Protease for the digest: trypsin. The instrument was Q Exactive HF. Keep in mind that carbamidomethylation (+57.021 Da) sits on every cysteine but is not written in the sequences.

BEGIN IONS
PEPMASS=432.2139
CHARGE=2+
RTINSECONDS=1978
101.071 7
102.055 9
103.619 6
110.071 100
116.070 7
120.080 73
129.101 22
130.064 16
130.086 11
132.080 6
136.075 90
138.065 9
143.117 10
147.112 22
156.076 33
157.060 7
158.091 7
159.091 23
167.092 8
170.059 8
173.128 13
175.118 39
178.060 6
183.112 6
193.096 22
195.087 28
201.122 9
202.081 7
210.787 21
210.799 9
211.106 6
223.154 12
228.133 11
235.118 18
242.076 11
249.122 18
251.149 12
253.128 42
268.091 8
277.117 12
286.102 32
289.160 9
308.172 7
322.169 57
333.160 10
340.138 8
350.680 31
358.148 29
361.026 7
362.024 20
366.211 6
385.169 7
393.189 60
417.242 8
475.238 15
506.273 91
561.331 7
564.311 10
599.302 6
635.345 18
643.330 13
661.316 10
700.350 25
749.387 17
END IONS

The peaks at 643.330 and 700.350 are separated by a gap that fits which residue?
The step is 57.020; glycine (G) has residue mass 57.021 and matches it.

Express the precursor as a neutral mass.
Neutral mass: 862.413 Da; formula: (m/z − 1.00728) × 2.

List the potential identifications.
YGHISMR
Confidence: 98%
Other possibilities: none close

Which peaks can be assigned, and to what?
175.118 → y1 +R
393.189 → y3 +SM
506.273 → y4 +I
643.330 → y5 +H
322.169 → y5++
700.350 → y6 +G
350.680 → y6++
358.148 → b3 +YGH
158.091 → y1-NH3
340.138 → b3-H2O
193.096 → a2
167.092 → int(GH-CO)
173.128 → int(IS-CO)
183.112 → int(IS-H2O)
195.087 → int(GH)
201.122 → int(IS)
223.154 → int(HI-CO)
251.149 → int(HI)
308.172 → int(GHI)
110.071 → immonium H
136.075 → immonium Y